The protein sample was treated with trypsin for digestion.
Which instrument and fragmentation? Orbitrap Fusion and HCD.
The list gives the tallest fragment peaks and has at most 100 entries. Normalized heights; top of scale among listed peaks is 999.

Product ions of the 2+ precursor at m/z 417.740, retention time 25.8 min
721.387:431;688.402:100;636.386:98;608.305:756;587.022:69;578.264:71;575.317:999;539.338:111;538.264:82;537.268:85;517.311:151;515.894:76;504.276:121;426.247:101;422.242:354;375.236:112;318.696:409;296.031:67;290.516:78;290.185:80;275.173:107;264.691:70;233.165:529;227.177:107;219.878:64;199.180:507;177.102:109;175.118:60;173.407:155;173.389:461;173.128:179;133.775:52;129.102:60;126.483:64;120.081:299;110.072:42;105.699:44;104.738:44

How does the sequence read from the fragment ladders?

The precursor at m/z 417.740 with charge 2+ has a neutral mass of 833.465 Da.

y-ion ladder, read starting at the C-terminus, from H2O plus a proton (19.018):
y? 275.173: +256.155 = perhaps K + Q (order unknown)
y? 422.242: +147.069 = F
y? 537.268: +115.026 = D
y? 608.305: +71.037 = A
y? 721.387: +113.082 = L/I
Last y ion to whole peptide (MH+): 113.09 = L/I

Result: LLADF{256.155}, incomplete where a mass is shown. Any L could be I.

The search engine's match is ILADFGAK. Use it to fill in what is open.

GAK accounts for the 256.155 gap (calc. 256.154).
Peptide mass: 833.465 Da (calculated).

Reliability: 99%
Peaks accounted for:
m/z 275.173: y3
m/z 422.242: y4
m/z 537.268: y5
m/z 608.305: y6
m/z 721.387: y7
m/z 227.177: b2
m/z 129.102: y1-H2O
m/z 199.180: a2
m/z 120.081: Imm-F
Probable second peptide in the scan: FIAELSR, 2+, precursor 418.24. Ions: y1 175.118, y3 375.236, y4 504.276, y5 575.317, y6 688.402